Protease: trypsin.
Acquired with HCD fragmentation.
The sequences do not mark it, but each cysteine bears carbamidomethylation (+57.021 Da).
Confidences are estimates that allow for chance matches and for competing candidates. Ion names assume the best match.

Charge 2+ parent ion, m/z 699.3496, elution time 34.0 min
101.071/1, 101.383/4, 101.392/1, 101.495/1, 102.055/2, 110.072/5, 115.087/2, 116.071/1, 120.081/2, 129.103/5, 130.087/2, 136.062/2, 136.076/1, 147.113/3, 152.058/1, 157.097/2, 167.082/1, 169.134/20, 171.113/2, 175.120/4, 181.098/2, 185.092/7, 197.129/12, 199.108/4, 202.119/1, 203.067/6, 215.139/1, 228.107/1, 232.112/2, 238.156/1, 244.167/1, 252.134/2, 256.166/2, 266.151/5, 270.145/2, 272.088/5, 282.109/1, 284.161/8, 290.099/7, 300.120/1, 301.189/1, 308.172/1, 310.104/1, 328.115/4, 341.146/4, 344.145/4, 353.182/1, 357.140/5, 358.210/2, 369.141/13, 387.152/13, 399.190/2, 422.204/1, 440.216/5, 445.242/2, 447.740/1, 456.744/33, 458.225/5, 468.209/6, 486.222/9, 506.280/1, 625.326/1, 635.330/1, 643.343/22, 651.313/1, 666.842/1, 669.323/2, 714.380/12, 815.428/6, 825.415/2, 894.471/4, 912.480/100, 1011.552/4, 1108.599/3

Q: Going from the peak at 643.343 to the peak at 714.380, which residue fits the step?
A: Subtraction gives 71.037, which matches the residue mass of alanine (A) (71.037).

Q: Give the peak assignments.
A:
y10 912.480
y10^2 456.744
y7 643.343
int(PV-CO) 169.134
b4 387.152
b4-H2O 369.141
y8 714.380
int(PV) 197.129
b5 486.222
y3-NH3 284.161
b3 290.099
int(SP) 185.092
y9 815.428
b2 203.067
b5-H2O 468.209
y1-H2O 129.103
a5 458.225
b3-H2O 272.088
y10-H2O 894.471
y11 1011.552
int(PT) 199.108
y1 147.113
y12 1108.599
int(PTA-H2O) 252.134
int(PT-CO) 171.113
y1-NH3 130.087
y4 358.210
int(SP-CO) 157.097
int(PTA) 270.145
y5 445.242
int(DSPV) 399.190
int(PT-H2O) 181.098
int(DSP) 300.120
y10-H2O^2 447.740
y3 301.189
int(SP-H2O) 167.082
y2 244.167
int(DSP-H2O) 282.109
y11^2 506.280

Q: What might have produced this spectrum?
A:
  SDSPVPTAPTSGGPK, probability 99%

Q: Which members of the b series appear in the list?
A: b2, b3, b4 and b5.